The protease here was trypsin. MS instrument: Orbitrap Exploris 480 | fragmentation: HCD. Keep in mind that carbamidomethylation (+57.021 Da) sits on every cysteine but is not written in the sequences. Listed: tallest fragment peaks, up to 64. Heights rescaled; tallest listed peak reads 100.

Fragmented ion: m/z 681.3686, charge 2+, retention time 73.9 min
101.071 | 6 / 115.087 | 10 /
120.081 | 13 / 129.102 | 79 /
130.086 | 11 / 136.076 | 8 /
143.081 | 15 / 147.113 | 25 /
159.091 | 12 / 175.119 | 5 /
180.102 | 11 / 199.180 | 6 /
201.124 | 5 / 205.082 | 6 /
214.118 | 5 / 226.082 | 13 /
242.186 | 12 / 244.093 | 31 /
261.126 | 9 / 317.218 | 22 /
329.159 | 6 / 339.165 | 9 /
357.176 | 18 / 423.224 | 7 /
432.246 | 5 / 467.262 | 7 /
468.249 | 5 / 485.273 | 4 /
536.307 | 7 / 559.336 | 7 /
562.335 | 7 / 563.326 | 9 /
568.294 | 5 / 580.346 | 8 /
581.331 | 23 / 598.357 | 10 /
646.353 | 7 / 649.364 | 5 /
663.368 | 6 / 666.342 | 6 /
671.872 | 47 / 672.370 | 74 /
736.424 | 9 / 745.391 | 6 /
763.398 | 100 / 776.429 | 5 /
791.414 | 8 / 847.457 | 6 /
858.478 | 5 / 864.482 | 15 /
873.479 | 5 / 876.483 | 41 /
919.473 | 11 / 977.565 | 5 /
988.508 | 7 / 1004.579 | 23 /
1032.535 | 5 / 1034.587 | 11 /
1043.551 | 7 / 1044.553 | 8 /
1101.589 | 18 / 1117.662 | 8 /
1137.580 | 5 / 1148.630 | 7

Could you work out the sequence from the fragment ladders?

The precursor sits at m/z 681.3686 with charge 2+, so the neutral mass is 1360.723 Da.

In the y series, reading runs from the C-terminus and begins at water plus a proton (19.018):
y1 147.113: +128.095 = K
y3 423.224: +276.111 = a gap (could be E + F, in either order)
y4 536.307: +113.083 = L/I
y6 736.424: +200.117 = a gap (could be L/I + S, or T + V, in either order)
y7 864.482: +128.058 = Q
y8 977.565: +113.083 = L/I
y9 1034.587: +57.022 = G
y10 1148.630: +114.043 = N
From: last y ion; to: whole peptide (MH+); difference: 213.10 = a gap (could be N + V, in either order)

In the b series, reading runs from the N-terminus and begins at a proton (1.007):
b2 143.081: +142.074 = a gap consistent with A + A
b3 214.118: +71.037 = A

Result: [142.074 Da]ANGLQ[200.117 Da]L[276.111 Da]K, incomplete where a mass is shown. Leu and Ile weigh the same, so both are written L.

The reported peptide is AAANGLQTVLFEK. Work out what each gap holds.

AA accounts for the 142.074 gap (calc. 142.074).
TV accounts for the 200.117 gap (calc. 200.116).
FE accounts for the 276.111 gap (calc. 276.111).
Total: 1360.735 Da calculated, 1360.723 Da from the precursor.

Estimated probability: 90%
Explained peaks: Imm-Q (101.07); a2+ (115.09); Imm-F (120.08); y1-H2O+ (129.10); y1-NH3+ (130.09); b2+ (143.08); y1+ (147.11); b3+ (214.12); y3+ (423.22); y4+ (536.31); precursor-H2O++ (672.37); y6+ (736.42); y7-NH3+ (847.46); y7+ (864.48); y8+ (977.57); y9+ (1034.59); y10+ (1148.63)
Looks chimeric with: LM(ox)LDNLTLQER, 2+, precursor 681.36. Ions: y1+ (175.12); b2+ (261.13); y5+ (646.35); y7+ (873.48); y8+ (988.51); y9+ (1101.59)